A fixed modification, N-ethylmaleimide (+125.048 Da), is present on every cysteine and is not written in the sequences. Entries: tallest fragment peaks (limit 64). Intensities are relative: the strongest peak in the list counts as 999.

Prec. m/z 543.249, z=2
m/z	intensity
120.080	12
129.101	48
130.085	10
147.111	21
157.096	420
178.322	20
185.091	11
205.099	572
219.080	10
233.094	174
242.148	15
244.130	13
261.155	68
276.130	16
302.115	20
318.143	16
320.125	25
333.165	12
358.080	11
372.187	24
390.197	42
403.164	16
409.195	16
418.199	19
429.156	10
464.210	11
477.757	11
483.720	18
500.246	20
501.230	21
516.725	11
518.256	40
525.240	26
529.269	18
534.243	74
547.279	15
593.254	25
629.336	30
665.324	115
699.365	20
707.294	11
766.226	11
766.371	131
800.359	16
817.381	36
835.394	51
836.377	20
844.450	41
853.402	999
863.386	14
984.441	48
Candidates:
#1 TMSTFQENK - 99%
Calculated mass: 1084.4859 Da
Bonds covered: 8 of 8
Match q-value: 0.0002
Cleavage: one end was not made by the enzyme
Identified fragments: y1 +K (147.111) | y2 +N (261.155) | y3 +E (390.197) | y4 +Q (518.256) | y5 +F (665.324) | y5++ (333.165) | y6 +T (766.371) | y7 +S (853.402) | y8 +M (984.441) | b2 +TM (233.094) | b3 +S (320.125) | y1-H2O (129.101) | y1-NH3 (130.085) | y2-NH3 (244.130) | y3-H2O (372.187) | y4-H2O (500.246) | y4-NH3 (501.230) | y7-H2O (835.394) | y7-NH3 (836.377) | y7-H2O++ (418.199) | y8-H2O++ (483.720) | b3-H2O (302.115) | b4-H2O (403.164) | a2 (205.099) | precursor-H2O++ (534.243) | int. MS (219.080) | int. STFQ (464.210) | imm. F (120.080)

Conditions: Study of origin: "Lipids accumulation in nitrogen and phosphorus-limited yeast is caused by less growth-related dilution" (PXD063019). The study covers Yarrowia lipolytica and Rhodotorula toruloides. Experimental condition: strain: IFO0880; material: cells; method: label-free data-dependent acquisition, Orbitrap Fusion Lumos. For digestion, trypsin was used. Precursors were fragmented using HCD.